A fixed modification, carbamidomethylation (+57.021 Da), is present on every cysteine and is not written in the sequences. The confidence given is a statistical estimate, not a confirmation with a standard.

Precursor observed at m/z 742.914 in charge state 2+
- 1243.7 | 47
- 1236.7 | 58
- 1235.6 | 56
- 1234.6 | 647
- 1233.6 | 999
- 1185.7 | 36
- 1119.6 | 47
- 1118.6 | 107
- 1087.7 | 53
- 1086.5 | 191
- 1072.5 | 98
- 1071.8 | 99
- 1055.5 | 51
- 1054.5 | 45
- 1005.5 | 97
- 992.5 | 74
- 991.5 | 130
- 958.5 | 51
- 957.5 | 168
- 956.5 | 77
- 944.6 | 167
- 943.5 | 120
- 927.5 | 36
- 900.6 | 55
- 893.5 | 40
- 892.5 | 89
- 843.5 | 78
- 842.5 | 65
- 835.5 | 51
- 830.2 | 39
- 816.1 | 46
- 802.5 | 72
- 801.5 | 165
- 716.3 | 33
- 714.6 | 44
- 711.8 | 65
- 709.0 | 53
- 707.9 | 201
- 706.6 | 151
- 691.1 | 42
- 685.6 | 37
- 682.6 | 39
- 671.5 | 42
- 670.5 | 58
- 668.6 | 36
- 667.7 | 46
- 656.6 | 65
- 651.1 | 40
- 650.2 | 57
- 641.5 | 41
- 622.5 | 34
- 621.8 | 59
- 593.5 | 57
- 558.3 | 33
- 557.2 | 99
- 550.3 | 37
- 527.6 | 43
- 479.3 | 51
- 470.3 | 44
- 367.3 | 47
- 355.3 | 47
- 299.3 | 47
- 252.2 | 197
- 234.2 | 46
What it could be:
  LEGVEGVAHIIDPK[+8.0142] (99%)
Formula: C60[13C]6H109N15[15N]2O21
Monoisotopic mass: 1483.8126 Da
Bonds covered: 9 of 13
Source protein: Cytoplasmic dynein 1 heavy chain 1 (DYNC1H1, Q14204)
Protein positions: 2244-2257
Peak identities:
- y2, 252.2
- y3, 367.3
- y7, 801.5
- y8, 900.6
- y9, 957.5
- y9 2+, 479.3
- y10, 1086.5
- y11, 1185.7
- b9, 892.5
- b10, 1005.5
- b11, 1118.6
- b12, 1233.6
- y2-H2O, 234.2
- a6, 557.2
- y7 iso1, 802.5
- b9 iso1, 893.5
- y9 iso1, 958.5
- y10 iso1, 1087.7
- b11 iso1, 1119.6
- b12 iso1, 1234.6

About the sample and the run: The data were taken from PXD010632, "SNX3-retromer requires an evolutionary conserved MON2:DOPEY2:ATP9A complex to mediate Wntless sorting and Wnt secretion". The sample derives from Homo sapiens. Recorded for this sample: strain: RPE-1; material: cell lysate; extract: GFP nanotrap immunoprecipitation; silac channels: GFP (light), GFP-SNX3 (medium), GFP-SNX12 (heavy). Digest: trypsin. Mass spectrometer LTQ Orbitrap Velos, fragmentation CID. Low-resolution MS/MS; allow 0.5 m/z on fragment masses.